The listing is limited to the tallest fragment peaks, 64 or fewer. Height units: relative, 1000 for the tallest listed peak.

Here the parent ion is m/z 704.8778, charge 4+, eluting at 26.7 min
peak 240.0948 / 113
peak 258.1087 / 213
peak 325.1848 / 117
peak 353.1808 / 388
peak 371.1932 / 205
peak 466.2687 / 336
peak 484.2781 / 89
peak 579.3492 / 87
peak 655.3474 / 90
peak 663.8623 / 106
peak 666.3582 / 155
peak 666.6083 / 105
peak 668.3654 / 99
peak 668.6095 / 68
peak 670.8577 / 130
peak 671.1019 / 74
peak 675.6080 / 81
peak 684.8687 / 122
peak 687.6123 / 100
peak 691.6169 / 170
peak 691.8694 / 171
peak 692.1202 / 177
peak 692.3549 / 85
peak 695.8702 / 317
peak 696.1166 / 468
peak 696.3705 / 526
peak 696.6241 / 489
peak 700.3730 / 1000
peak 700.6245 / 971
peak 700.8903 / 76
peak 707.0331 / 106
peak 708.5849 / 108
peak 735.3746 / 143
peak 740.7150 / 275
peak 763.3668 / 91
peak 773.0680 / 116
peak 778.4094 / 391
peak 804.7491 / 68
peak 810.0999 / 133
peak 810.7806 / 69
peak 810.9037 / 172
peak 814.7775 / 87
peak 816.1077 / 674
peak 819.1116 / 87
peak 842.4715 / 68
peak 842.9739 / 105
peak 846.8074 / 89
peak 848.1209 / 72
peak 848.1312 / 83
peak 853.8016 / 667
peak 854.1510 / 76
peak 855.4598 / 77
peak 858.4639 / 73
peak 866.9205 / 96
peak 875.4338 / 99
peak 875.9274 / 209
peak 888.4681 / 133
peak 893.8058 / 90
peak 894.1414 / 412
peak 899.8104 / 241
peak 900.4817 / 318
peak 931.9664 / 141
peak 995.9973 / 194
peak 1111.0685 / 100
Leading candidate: EQIILTKQLEAEREKMLEKGSQNT - 99%
Monoisotopic mass: 2815.4750 Da; Precursor mass error: +2.5 ppm; Matched intensity: 51%; Bond coverage: 12 of 23; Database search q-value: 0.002; Protein match: Protein PET117 homolog, mitochondrial (Pet117, P0DJF2); Protein positions: 57-80; Species: Mus musculus; Measured neutral mass: 2815.482 Da
Fragment annotation:
240.0948 b2-H2O
258.1087 b2
353.1808 b3-H2O
371.1932 b3
466.2687 b4-H2O
484.2781 b4
579.3492 b5-H2O
700.3730 p-H2O^4+
700.6245 p-NH3^4+
707.0331 y18^3+
740.7150 y19^3+
763.3668 y7
778.4094 y20^3+
810.9037 y14^2+
816.1077 y21^3+
819.1116 b21^3+
853.8016 y22^3+
866.9205 y15-NH3^2+
875.4338 y15^2+
899.8104 b23^3+
931.9664 y16^2+
995.9973 y17^2+

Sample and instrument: Sample source (organism): Mus musculus. Sample conditions: material: kidney; extract: endogenous peptide extract. No digest: the peptides were measured without adding a protease. The experiment used timsTOF HT as its mass spectrometer.